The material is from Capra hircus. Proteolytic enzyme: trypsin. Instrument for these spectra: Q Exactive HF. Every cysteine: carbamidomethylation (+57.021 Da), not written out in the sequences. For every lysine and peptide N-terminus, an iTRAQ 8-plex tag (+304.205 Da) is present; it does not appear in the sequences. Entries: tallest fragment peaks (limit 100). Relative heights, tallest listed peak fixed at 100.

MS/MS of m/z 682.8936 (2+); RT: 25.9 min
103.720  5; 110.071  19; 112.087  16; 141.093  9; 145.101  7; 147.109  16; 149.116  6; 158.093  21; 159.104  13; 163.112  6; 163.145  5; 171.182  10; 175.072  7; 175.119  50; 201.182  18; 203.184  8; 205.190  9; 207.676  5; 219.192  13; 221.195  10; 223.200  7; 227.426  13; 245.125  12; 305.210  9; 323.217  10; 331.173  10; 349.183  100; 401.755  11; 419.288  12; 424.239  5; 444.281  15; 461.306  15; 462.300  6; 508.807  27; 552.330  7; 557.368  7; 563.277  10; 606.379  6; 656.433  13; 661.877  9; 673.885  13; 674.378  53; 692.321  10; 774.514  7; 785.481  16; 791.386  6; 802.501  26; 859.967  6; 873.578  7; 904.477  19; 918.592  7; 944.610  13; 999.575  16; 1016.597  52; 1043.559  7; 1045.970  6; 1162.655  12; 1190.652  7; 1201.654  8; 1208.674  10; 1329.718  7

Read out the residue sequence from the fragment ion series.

At charge 2+, a precursor m/z of 682.8936 gives a neutral mass of 1363.773 Da.

y ladder as read from the C-terminus, with water plus a proton (19.018) as the base:
y1 175.119: +156.101 = R
y3 349.183: +174.064 = a mass that would fit S + S
y5 563.277: +214.094 = a gap, perhaps D + V
y6 692.321: +129.044 = E
y7 791.386: +99.065 = V
y8 904.477: +113.091 = L/I
Step from the last y ion to MH+: 460.30 = R with the terminal +304.21

Reading the b ions from the N-terminus, with a proton (1.007) as the start:
b1 461.306: +460.299 = R with the terminal +304.21
b 802.501: +341.195 = an unread stretch
b 1016.597: +214.096 = a gap, perhaps D + V
b 1190.652: +174.055 = a mass that would fit S + S
The last b ion falls 156.12 short of MH+ minus water, which corresponds to R

These steps get as far as RLVE<214.096><174.055>R, leaving the gaps open. Read L as L or I.

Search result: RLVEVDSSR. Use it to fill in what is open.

VD weighs 214.095, for the gap of 214.096.
SS weighs 174.064, for the gap of 174.055.
Calculated mass 1363.773 Da; observed 1363.773 Da.

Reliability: high
Matched peaks:
  175.119 y1
  349.183 y3
  563.277 y5
  692.321 y6
  791.386 y7
  904.477 y8
  461.306 b1
  802.501 b4
  401.755 b4^2+
  1016.597 b6
  508.807 b6^2+
  552.330 b7^2+
  1190.652 b8
  158.093 y1-17
  245.125 y2-17
  331.173 y3-18
  557.368 b2-17
  656.433 b3-17
  785.481 b4-17
  999.575 b6-17
  774.514 a4
  673.885 parent-18^2+
  674.378 parent-17^2+
  175.072 internal SS
  112.087 imm. R-17
  305.210 cleaved tag